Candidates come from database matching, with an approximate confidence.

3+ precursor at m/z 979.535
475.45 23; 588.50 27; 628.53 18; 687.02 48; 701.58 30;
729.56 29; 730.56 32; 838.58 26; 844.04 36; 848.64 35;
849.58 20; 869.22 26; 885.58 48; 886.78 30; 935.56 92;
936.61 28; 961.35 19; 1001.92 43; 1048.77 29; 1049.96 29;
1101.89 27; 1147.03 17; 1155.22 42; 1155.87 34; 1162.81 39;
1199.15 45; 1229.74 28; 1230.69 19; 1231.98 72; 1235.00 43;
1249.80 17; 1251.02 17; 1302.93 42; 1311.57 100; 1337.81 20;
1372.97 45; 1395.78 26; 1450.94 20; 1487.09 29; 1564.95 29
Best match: AIMPGASPIGSGQGILNPLNLSFIIEQAK
Confidence: 0.99
Formula: C132H218N34O39S; Calculated mass: 2935.5841 Da; Intensity explained: 68%; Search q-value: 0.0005; Species: Bacillus subtilis; Stretches of unproven order: A1-M3, P4-A6, P8-I9, G10-Q13, G14-I15, P18-L19, E26-A28
Labelled peaks:
- y26++, 1311.57
- y8, 935.56
- b25++, 1231.98
- y16++, 885.58
- y12++, 687.02
- y23++, 1199.15
- y12, 1372.97
- b21++, 1001.92
- y22++, 1155.22
- y10, 1162.81
- y7, 848.64
- y6, 701.58
- y13, 1487.09
- b17, 1564.95
- y9, 1048.77
- y8 13C, 936.61
- y5, 588.50
- b28++, 1395.78
- b9, 838.58
- y4, 475.45
- b15, 1337.81
- b16, 1450.94
- y7 13C, 849.58
- b7, 628.53

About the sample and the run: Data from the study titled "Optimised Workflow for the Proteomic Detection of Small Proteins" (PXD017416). The sample comes from Bacillus subtilis subsp. subtilis str. 168. Sample details: strain: 168 trp+; material: cells (intracellular proteins); extract: Lys-C digest; method: LTQ Orbitrap Elite, CID. Fragmentation was done with CID. Fragments were measured at unit resolution, so match them within 0.5 m/z.